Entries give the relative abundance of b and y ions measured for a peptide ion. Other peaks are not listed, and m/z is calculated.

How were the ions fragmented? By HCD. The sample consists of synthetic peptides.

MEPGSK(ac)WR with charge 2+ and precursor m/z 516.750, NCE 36
175.1190;12.0 = y1
261.0904;12.0 = b2
361.1983;8.0 = y2
386.7086;77.0 = y6²⁺
531.3038;6.0 = y3
618.3358;19.0 = y4
675.3573;80.0 = y5
772.4100;100.0 = y6
901.4526;3.0 = y7

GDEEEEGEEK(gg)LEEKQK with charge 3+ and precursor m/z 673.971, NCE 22
173.0557;26.0 = b2
302.0983;18.0 = b3
331.1794;1.0 = y5²⁺
387.7214;1.0 = y6²⁺
403.2664;3.0 = y3
431.1409;10.0 = b4
508.7904;1.0 = y7²⁺
532.3090;3.0 = y4
560.1835;6.0 = b5
573.3117;4.0 = y8²⁺
637.8329;3.0 = y9²⁺
661.3515;3.0 = y5
666.3437;48.0 = y10²⁺
689.2261;4.0 = b6
730.8650;52.0 = y11²⁺
774.4356;2.0 = y6
795.3863;99.0 = y12²⁺
859.9076;100.0 = y13²⁺
924.4289;55.0 = y14²⁺
937.4003;1.0 = b15²⁺

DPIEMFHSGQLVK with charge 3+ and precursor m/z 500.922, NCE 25
147.1128;15.0 = y1
213.0870;22.0 = b2
246.1812;5.0 = y2
326.1711;8.0 = b3
384.7218;12.0 = y7²⁺
455.2137;4.0 = b4
458.2560;30.0 = y8²⁺
523.7762;32.0 = y9²⁺
544.3453;4.0 = y5
571.7504;4.0 = b10²⁺
586.2542;2.0 = b5
588.2975;100.0 = y10²⁺
628.2924;3.0 = b11²⁺
631.3774;21.0 = y6
644.8395;90.0 = y11²⁺
693.3659;9.0 = y12²⁺
733.3225;2.0 = b6
768.4363;11.0 = y7
915.5047;5.0 = y8
1046.5452;5.0 = y9

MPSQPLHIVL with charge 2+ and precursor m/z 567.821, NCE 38
132.1019;16.9 = y1
229.1005;28.2 = b2
231.1703;35.2 = y2
316.1326;25.3 = b3
344.2544;1.4 = y3
396.1971;100.0 = b7²⁺
444.1911;38.0 = b4
452.7391;4.2 = b8²⁺
481.3133;31.0 = y4
502.3004;5.6 = y9²⁺
541.2439;12.7 = b5
594.3973;2.8 = y5
654.3279;95.8 = b6
691.4501;31.0 = y6
791.3868;83.1 = b7
904.4709;5.6 = b8
906.5407;12.7 = y8
1003.5935;12.7 = y9

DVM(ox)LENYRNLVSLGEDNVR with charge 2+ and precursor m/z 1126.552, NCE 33
175.1190;30.8 = y1
215.1026;7.7 = b2
274.1874;11.5 = y2
362.1380;11.5 = b3
388.2303;100.0 = y3
503.2572;23.1 = y4
689.3213;15.4 = y6
767.9023;7.7 = y13²⁺
802.4053;7.7 = y7
824.9237;26.9 = y14²⁺
889.4374;34.6 = y8
945.9871;7.7 = y16²⁺
988.5058;15.4 = y9
1069.0389;23.1 = y18²⁺
1101.5898;7.7 = y10
1215.6328;11.5 = y11

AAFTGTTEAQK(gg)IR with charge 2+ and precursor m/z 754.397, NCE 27
143.0815;7.0 = b2
175.1190;19.0 = y1
288.2030;14.0 = y2
290.1499;24.0 = b3
391.1976;21.0 = b4
448.2191;6.0 = b5
480.2671;3.0 = y7²⁺
530.3409;22.0 = y3
530.7909;4.0 = y8²⁺
549.2667;5.0 = b6
559.3016;9.0 = y9²⁺
609.8255;37.0 = y10²⁺
650.3144;2.0 = b7
658.3995;29.0 = y4
683.3597;39.0 = y11²⁺
718.8782;4.0 = y12²⁺
729.4366;52.0 = y5
779.3570;5.0 = b8
850.3941;3.0 = b9
858.4792;45.0 = y6
959.5269;64.0 = y7
978.4527;2.0 = b10
1060.5746;42.0 = y8
1117.5961;100.0 = y9
1218.6437;45.0 = y10
1220.5906;3.0 = b11
1333.6747;3.0 = b12
1365.7122;5.0 = y11